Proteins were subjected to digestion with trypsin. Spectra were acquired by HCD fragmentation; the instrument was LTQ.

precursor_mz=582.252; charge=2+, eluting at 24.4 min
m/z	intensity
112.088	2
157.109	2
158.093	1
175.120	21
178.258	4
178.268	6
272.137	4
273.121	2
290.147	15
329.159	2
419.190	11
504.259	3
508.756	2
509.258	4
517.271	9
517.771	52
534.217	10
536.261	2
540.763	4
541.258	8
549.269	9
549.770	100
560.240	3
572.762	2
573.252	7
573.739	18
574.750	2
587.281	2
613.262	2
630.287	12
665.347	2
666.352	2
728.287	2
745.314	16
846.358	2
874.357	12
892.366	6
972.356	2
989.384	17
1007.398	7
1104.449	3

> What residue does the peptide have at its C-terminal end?
It is arginine (R).

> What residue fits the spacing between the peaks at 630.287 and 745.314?
Gap: 115.027 | Match: aspartate (D) | Residue mass: 115.027

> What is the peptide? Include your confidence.
RDATADDEDR
Chance of being right: 99%
Not ruled out: none close

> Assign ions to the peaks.
mz,ion
112.088,imm(R-NH3)
157.109,y1-H2O
158.093,y1-NH3
175.120,y1
272.137,b2
273.121,y2-NH3
290.147,y2
419.190,y3
534.217,y4
573.252,precursor-H2O++
573.739,precursor-NH3++
613.262,b6-NH3
630.287,b6
728.287,b7-NH3
745.314,b7
846.358,a8
874.357,b8
892.366,y8
972.356,b9-NH3
989.384,b9
1007.398,y9

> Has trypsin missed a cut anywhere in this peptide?
1, on the C-terminal side of R1.

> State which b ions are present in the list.
b2, b6, b7, b8 and b9.